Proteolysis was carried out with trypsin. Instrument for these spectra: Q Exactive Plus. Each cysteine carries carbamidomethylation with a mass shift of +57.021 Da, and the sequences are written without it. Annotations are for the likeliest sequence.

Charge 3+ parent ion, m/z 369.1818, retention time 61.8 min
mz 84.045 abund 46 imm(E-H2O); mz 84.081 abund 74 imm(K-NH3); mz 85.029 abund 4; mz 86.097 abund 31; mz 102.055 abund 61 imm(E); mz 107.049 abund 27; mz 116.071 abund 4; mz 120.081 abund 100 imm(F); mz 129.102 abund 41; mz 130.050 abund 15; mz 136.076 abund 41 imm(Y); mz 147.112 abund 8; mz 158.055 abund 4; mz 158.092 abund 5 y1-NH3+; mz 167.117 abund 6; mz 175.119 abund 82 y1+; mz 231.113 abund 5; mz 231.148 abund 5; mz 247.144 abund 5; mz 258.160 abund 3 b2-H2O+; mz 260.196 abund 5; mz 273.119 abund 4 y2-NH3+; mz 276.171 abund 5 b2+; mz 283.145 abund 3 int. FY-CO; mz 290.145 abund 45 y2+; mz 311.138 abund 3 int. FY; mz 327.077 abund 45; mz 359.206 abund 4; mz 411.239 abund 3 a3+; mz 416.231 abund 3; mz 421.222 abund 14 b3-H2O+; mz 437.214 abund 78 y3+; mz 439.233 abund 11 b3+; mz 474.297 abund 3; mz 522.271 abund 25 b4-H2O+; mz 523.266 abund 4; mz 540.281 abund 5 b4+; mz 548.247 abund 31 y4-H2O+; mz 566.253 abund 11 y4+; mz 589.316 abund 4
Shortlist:
* KFYTEFDR	very strong, 99%
Calculated monoisotopic mass: 1104.5240 Da
Precursor error: -0.4 ppm
Matched intensity: 74%
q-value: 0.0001
Precursor neutral mass: 1104.524 Da
Order not shown by the fragments: K1-F2